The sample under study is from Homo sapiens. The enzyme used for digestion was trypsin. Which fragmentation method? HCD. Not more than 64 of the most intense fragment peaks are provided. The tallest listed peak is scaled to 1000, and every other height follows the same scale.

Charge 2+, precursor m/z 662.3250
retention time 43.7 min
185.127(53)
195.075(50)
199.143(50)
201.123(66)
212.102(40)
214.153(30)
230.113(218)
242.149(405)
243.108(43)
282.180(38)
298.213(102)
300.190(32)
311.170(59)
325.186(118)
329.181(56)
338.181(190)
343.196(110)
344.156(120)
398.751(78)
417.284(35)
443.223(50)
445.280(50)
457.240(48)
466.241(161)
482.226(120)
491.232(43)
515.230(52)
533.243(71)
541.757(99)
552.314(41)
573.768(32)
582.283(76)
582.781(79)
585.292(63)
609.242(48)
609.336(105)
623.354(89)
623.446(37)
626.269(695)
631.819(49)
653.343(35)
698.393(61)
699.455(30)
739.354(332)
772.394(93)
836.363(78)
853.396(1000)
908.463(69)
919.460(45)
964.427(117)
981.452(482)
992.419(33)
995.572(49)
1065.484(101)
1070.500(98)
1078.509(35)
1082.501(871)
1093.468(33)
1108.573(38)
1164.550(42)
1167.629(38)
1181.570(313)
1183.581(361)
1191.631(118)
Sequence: (+43.01)-VVTQNIC(+57.02)QYR
Estimated confidence: confident
Modified residues: carbamylation on the N-terminus and carbamidomethylation on C7
Molecular formula: C55H90N18O18S
Monoisotopic mass: 1322.6401 Da
Precursor mass error: -3.5 ppm
Explained intensity: 74%
Identified fragments: 853.40 y6; 1082.50 y8; 626.27 y4; 981.45 y7; 242.15 b2; 739.35 y5; 1181.57 y9; 230.11 internal TQ; 338.18 y2; 466.24 y3; 344.16 internal TQN; 325.19 b3-H2O; 964.43 y7-NH3; 343.20 b3; 1065.48 y8-NH3; 541.76 y8^2; 582.78 y9-NH3^2; 836.36 y6-NH3; 582.28 y9-H2O^2; 533.24 y8-NH3^2; 201.12 internal VT; 585.29 b5; 311.17 internal VTQ-H2O; 329.18 internal VTQ; 443.22 internal VTQN; 457.24 internal TQNI; 609.24 y4-NH3; 243.11 internal QN; 491.23 y7^2; 1164.55 y9-NH3; 212.10 internal TQ-H2O; 214.15 a2